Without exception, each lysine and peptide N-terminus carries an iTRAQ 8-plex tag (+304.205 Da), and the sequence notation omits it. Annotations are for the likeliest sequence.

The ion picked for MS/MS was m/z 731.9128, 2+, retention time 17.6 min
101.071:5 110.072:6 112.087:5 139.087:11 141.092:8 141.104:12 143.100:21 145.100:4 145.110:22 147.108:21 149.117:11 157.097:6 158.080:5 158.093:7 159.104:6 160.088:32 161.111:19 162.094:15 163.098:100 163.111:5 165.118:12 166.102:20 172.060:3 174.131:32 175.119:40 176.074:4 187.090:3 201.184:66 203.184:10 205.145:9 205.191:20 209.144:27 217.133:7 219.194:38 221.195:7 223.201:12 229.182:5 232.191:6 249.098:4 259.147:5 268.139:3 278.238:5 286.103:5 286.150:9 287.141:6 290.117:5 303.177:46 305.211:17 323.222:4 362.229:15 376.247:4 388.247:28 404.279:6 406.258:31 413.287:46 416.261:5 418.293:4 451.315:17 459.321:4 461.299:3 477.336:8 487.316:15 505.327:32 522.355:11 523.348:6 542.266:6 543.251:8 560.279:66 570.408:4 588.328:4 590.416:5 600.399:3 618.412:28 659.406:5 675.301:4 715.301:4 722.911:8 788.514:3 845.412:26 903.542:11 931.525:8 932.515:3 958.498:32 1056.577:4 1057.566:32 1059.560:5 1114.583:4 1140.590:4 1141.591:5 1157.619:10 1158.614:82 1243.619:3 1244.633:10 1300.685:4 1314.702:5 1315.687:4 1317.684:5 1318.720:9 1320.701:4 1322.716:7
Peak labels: immonium Q at 101.071, immonium R-NH3 at 112.087, y1-NH3 at 158.093, y1 at 175.119, y2-NH3 at 286.150, y2 at 303.177, tag ion at 305.211, b1 at 406.258, a2 at 477.336, b2-H2O at 487.316, b2 at 505.327, y4-H2O at 542.266, y4-NH3 at 543.251, y4 at 560.279, a3 at 590.416, b3-H2O at 600.399, b3 at 618.412, y5 at 675.301, y6-NH3 at 715.301, precursor-H2O 2+ at 722.911, b5 at 788.514, y7 at 845.412, b6 at 903.542, y8 at 958.498, y9 at 1057.566
First choice: TVIIGDQEQR - 99%
Modifications: only the fixed ones
Elemental formula: C55[13C]7H107N18[15N]O21
Error: +1.1 ppm
Matched intensity: 32%
Cleavages seen: 7 of 9
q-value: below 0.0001
Source protein: ATCAY kinesin light chain interacting caytaxin b (A0A3Q1EN07)
Location: 148-157
Organism: Acanthochromis polyacanthus

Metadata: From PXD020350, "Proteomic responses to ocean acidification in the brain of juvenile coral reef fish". Sampled organism(s): Acanthochromis polyacanthus. Digestion was done with trypsin. The peptides were measured on Q Exactive HF.